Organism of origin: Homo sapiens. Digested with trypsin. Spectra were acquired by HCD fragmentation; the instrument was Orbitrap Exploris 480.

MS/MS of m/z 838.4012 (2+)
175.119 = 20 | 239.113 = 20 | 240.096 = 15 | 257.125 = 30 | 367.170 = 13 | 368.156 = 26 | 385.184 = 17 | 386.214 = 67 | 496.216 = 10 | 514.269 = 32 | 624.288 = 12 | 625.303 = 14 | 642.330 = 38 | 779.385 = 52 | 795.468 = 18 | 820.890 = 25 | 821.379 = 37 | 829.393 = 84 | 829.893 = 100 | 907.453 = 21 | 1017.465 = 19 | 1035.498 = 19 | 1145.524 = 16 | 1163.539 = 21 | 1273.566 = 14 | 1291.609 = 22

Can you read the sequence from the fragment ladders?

The neutral mass is 1674.788 Da for the 2+ precursor at m/z 838.4012.

Stepping through the y ions from the C-terminus, beginning from water plus a proton (19.018):
y1 175.119: +156.101 = R
y3 386.214: +211.095 = a gap consistent with N + P
y4 514.269: +128.055 = Q
y5 642.330: +128.061 = Q
y6 779.385: +137.055 = H
y7 907.453: +128.068 = Q
y8 1035.498: +128.045 = Q
y10 1291.609: +256.111 = tentatively Q + Q
Difference between MH+ and the last y ion: 384.19 = an unassigned stretch

Take a proton (1.007) as the start and read the b series from the N-terminus:
b2 257.125: +256.118 = tentatively Q + Q
b3 385.184: +128.059 = Q

Together the steps give <gap 256.118>Q<gap 256.111>QQHQQ<gap 211.095>R, with each open stretch written as its mass.

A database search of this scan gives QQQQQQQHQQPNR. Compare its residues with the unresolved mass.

QQ accounts for the 256.118 gap (calc. 256.117).
QQ accounts for the 256.111 gap (calc. 256.117).
PN accounts for the 211.095 gap (calc. 211.096).
Calculated mass 1674.793 Da; observed 1674.788 Da.

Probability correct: 0.99
Assigned peaks:
ion	m/z
y1	175.119
b2-H2O	239.113
b2-NH3	240.096
b2	257.125
b3-H2O	367.170
b3-NH3	368.156
b3	385.184
y3	386.214
b4-NH3	496.216
y4	514.269
y5-NH3	625.303
y5	642.330
y6	779.385
prec-H2O++	829.393
prec-NH3++	829.893
y7	907.453
b8-NH3	1017.465
y8	1035.498
b9-NH3	1145.524
b10-NH3	1273.566
y10	1291.609